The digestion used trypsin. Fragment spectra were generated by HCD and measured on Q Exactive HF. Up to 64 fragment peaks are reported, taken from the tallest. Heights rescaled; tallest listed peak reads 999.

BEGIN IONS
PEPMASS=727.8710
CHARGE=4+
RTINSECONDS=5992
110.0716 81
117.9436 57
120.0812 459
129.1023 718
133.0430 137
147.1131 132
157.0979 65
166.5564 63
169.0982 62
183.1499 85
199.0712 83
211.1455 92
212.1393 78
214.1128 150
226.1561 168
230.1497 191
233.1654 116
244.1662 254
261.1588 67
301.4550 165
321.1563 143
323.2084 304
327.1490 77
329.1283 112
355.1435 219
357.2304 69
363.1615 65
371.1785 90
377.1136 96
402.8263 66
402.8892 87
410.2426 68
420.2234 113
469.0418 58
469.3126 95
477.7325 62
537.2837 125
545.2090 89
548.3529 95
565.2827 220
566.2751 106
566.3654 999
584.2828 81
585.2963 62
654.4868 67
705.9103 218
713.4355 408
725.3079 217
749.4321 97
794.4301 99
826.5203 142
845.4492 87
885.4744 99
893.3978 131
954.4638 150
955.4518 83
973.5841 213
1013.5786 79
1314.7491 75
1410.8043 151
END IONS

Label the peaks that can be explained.
120.0812 imm. F, 129.1023 y1-H2O, 133.0430 imm. C(cam), 147.1131 y1, 169.0982 int. PA, 183.1499 int. PI-CO, 211.1455 int. PI, 212.1393 b2-H2O, 226.1561 y2-H2O, 230.1497 b2, 233.1654 int. FI-CO, 244.1662 y2, 261.1588 int. FI, 323.2084 int. KPP, 329.1283 int. C(cam)PA, 355.1435 int. PPC(cam), 371.1785 int. C(cam)PI, 377.1136 int. C(cam)ES, 469.3126 y4, 477.7325 b8 2+, 565.2827 int. PPC(cam)PI, 566.2751 b5-H2O, 566.3654 y5, 584.2828 b5, 705.9103 y13 2+, 713.4355 y6, 725.3079 int. PPC(cam)PIC(cam), 749.4321 y14 2+, 794.4301 b7, 826.5203 y7, 954.4638 b8, 973.5841 y8, 1410.8043 y13

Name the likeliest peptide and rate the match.
1. TKPPC(cam)PIC(cam)PAC(cam)ESPGPSVFIFPPKPK: 99%

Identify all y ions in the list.
y1, y2, y4, y5, y6, y7, y8, y13 and y14.

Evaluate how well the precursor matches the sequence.
m/z calculated: 727.8694. Resulting error: +2.2 ppm.

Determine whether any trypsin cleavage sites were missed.
No site was missed.

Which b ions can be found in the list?
b2, b5, b7 and b8.